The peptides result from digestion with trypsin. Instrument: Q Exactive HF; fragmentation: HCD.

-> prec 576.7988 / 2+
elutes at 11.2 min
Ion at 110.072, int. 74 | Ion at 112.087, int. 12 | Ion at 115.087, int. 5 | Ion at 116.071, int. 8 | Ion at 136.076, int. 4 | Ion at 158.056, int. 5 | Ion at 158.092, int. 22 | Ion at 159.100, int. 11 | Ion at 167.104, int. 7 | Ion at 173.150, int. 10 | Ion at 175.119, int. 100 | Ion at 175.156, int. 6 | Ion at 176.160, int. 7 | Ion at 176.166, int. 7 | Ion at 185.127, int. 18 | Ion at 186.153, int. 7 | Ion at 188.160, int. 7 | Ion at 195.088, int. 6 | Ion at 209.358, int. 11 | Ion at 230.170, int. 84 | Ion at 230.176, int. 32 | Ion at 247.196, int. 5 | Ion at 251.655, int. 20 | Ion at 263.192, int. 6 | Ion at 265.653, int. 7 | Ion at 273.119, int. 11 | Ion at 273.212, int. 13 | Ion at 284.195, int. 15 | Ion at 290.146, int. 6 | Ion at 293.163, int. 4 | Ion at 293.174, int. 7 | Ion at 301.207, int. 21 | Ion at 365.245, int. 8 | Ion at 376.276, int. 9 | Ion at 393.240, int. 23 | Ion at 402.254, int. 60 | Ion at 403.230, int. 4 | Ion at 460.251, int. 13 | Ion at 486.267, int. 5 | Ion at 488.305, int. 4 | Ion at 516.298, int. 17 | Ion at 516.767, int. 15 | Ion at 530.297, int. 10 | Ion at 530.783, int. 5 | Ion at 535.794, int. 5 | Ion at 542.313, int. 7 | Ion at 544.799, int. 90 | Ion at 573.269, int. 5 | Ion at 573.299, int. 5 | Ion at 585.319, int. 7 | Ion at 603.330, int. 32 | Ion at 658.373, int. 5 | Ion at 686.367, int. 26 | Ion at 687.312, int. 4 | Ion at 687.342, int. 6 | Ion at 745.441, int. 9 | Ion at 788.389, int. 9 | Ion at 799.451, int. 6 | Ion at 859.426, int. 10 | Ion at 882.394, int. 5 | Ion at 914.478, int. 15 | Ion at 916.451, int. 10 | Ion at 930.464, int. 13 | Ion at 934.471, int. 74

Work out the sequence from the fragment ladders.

Precursor record: m/z 576.7988 | charge 2+ | neutral mass 1151.583 Da.

Here is the y series, read from the C-terminus and starting from water plus a proton (19.018):
y1 175.119: +156.101 = R
y2 290.146: +115.027 = D
y3 403.230: +113.084 = L/I
End of the y ladder to MH+: 749.36 = an unresolved gap

b series (read from the N-terminus; start 1.007, a proton):
b1 301.207: +300.200 = A with the terminal +229.16
b2 402.254: +101.047 = T
b3 516.298: +114.044 = N
b4 603.330: +87.032 = S

The complement of y 403.230 lies 147.04 from b 603.330: M(+15.99)

Assigned peptide (+229.16)-ATNSM(+15.99)IDR, theoretical mass 1151.581 Da. The steps do not tell L from I, so the letters chosen there are not shown by the ladders.

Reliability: 99%
Identified fragments: 175.119 y1, 290.146 y2, 403.230 y3, 301.207 b1, 402.254 b2, 516.298 b3, 603.330 b4, 158.092 y1-NH3, 273.119 y2-NH3, 486.267 y4-CH4SO, 573.299 y5-CH4SO, 687.342 y6-CH4SO, 788.389 y7-CH4SO, 585.319 b4-H2O, 686.367 b5-CH4SO, 799.451 b6-CH4SO, 914.478 b7-CH4SO, 273.212 a1, 488.305 a3, 544.799 parent-CH4SO++, 112.087 R-NH3 immonium, 230.170 cleaved tag